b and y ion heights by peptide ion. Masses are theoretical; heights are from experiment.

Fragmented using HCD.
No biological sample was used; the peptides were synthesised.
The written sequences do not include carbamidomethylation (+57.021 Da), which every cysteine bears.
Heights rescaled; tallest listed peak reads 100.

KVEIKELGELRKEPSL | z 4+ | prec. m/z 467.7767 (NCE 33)
132.102 / 97.4 "y(1)", 219.134 / 26.3 "y(2)", 228.171 / 7.9 "b(2)", 316.187 / 52.6 "y(3)"
357.213 / 26.3 "b(3)", 364.221 / 7.9 "b(6)^2", 365.216 / 10.5 "y(6)^2", 421.758 / 79.0 "y(7)^2"
466.937 / 13.2 "y(12)^3", 470.297 / 29.0 "b(4)", 504.631 / 26.3 "y(13)^3", 513.795 / 2.6 "b(9)^2"
514.790 / 86.9 "y(9)^2", 518.307 / 13.2 "b(13)^3", 547.645 / 15.8 "y(14)^3", 550.658 / 5.3 "b(14)^3"
571.332 / 94.8 "y(10)^2", 573.324 / 5.3 "y(5)", 579.668 / 15.8 "b(15)^3", 580.668 / 68.4 "y(15)^3"
598.392 / 7.9 "b(5)", 635.854 / 100.0 "y(11)^2", 648.388 / 2.6 "b(11)^2", 699.901 / 36.9 "y(12)^2"
756.443 / 23.7 "y(13)^2", 776.956 / 5.3 "b(13)^2", 820.965 / 5.3 "y(14)^2", 842.509 / 5.3 "y(7)"
1028.573 / 10.5 "y(9)"

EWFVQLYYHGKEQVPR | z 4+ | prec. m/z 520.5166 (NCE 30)
175.119 / 3.4 "y(1)", 186.124 / 3.4 "y(3)^2", 272.172 / 15.3 "y(2)", 316.129 / 8.5 "b(2)"
317.510 / 6.8 "y(8)^3", 371.240 / 5.1 "y(3)", 371.865 / 5.1 "y(9)^3", 407.233 / 16.9 "y(7)^2"
426.219 / 11.9 "y(10)^3", 463.198 / 3.4 "b(3)", 463.914 / 16.9 "y(11)^3", 475.762 / 47.5 "y(8)^2"
499.299 / 10.2 "y(4)", 506.600 / 13.6 "y(12)^3", 539.623 / 13.6 "y(13)^3", 557.294 / 40.7 "y(9)^2"
588.646 / 6.8 "y(14)^3", 628.341 / 16.9 "y(5)", 638.825 / 59.3 "y(10)^2", 695.367 / 100.0 "y(11)^2"
756.436 / 5.1 "y(6)", 759.397 / 62.7 "y(12)^2", 808.931 / 13.6 "y(13)^2", 813.458 / 23.7 "y(7)"
950.517 / 6.8 "y(8)"

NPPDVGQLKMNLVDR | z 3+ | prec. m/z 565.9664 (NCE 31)
175.119 / 13.0 "y(1)", 212.103 / 9.0 "b(2)", 290.146 / 2.0 "y(2)", 389.214 / 5.0 "y(3)"
438.242 / 5.0 "y(7)^2", 494.784 / 3.0 "y(8)^2", 502.298 / 5.0 "y(4)", 587.324 / 23.0 "y(10)^2"
616.341 / 12.0 "y(5)", 636.858 / 27.0 "y(11)^2", 694.372 / 23.0 "y(12)^2", 742.898 / 100.0 "y(13)^2"
747.382 / 21.0 "y(6)", 791.424 / 5.0 "y(14)^2", 821.415 / 3.0 "b(8)", 875.477 / 11.0 "y(7)"
988.561 / 5.0 "y(8)", 1173.641 / 2.0 "y(10)"

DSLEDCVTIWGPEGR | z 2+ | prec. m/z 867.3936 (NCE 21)
515.257 / 100.0 "y(5)", 701.337 / 100.0 "y(6)", 814.421 / 25.0 "y(7)", 915.468 / 50.0 "y(8)"

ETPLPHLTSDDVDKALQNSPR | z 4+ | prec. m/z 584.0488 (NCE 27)
231.098 / 10.0 "b(2)", 272.172 / 2.0 "y(2)", 359.204 / 2.0 "y(3)", 457.264 / 3.0 "y(8)^2"
473.247 / 5.0 "y(4)", 514.778 / 7.0 "y(9)^2", 564.312 / 8.0 "y(10)^2", 578.297 / 2.0 "b(16)^3"
599.303 / 13.0 "y(16)^3", 601.305 / 6.0 "y(5)", 621.826 / 10.0 "y(11)^2", 631.654 / 100.0 "y(17)^3"
669.348 / 10.0 "y(18)^3", 679.339 / 7.0 "y(12)^2", 701.699 / 48.0 "y(19)^3", 714.389 / 4.0 "y(6)"
722.855 / 13.0 "y(13)^2", 735.382 / 1.0 "y(20)^3", 773.379 / 13.0 "y(14)^2", 774.881 / 2.0 "b(14)^2"
785.426 / 5.0 "y(7)", 829.921 / 12.0 "y(15)^2", 898.450 / 3.0 "y(16)^2", 946.977 / 11.0 "y(17)^2"

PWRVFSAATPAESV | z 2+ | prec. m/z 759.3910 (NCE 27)
118.086 / 5.0 "y(1)", 205.118 / 19.0 "y(2)", 284.139 / 2.0 "b(2)", 334.161 / 7.0 "y(3)"
422.727 / 1.0 "b(7)^2", 440.240 / 3.0 "b(3)", 458.245 / 3.0 "b(8)^2", 502.251 / 72.0 "y(5)"
508.769 / 12.0 "b(9)^2", 539.309 / 2.0 "b(4)", 557.296 / 7.0 "b(10)^2", 592.814 / 14.0 "b(11)^2"
603.298 / 12.0 "y(6)", 657.336 / 21.0 "b(12)^2", 686.377 / 7.0 "b(5)", 700.852 / 13.0 "b(13)^2"
773.409 / 5.0 "b(6)", 832.405 / 1.0 "y(9)", 844.446 / 7.0 "b(7)", 915.484 / 22.0 "b(8)"
1016.531 / 100.0 "b(9)", 1184.621 / 13.0 "b(11)", 1234.643 / 2.0 "y(12)", 1313.664 / 13.0 "b(12)"

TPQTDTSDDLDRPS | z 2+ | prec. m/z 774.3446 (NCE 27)
199.108 / 18.0 "b(2)", 203.103 / 15.0 "y(2)", 327.166 / 11.0 "b(3)", 359.204 / 20.0 "y(3)"
428.214 / 14.0 "b(4)", 474.231 / 9.0 "y(4)", 543.241 / 17.0 "b(5)", 587.315 / 16.0 "y(5)"
644.289 / 6.0 "b(6)", 673.297 / 13.0 "b(12)^2", 675.294 / 19.0 "y(12)^2", 702.342 / 15.0 "y(6)"
721.823 / 2.0 "b(13)^2", 723.821 / 100.0 "y(13)^2", 731.321 / 2.0 "b(7)", 817.369 / 14.0 "y(7)"
846.348 / 3.0 "b(8)", 904.401 / 21.0 "y(8)", 961.375 / 5.0 "b(9)", 1005.448 / 25.0 "y(9)"
1074.459 / 1.0 "b(10)", 1120.475 / 27.0 "y(10)", 1189.485 / 3.0 "b(11)", 1221.523 / 38.0 "y(11)"
1345.587 / 3.0 "b(12)", 1349.582 / 13.0 "y(12)"

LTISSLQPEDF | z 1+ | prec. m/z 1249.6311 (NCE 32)
166.086 / 5.0 "y(1)", 215.139 / 23.0 "b(2)", 328.223 / 11.0 "b(3)", 410.156 / 9.0 "y(3)"
415.255 / 12.0 "b(4)", 502.287 / 15.0 "b(5)", 507.209 / 100.0 "y(4)", 615.371 / 11.0 "b(6)"
635.267 / 13.0 "y(5)", 743.430 / 11.0 "b(7)"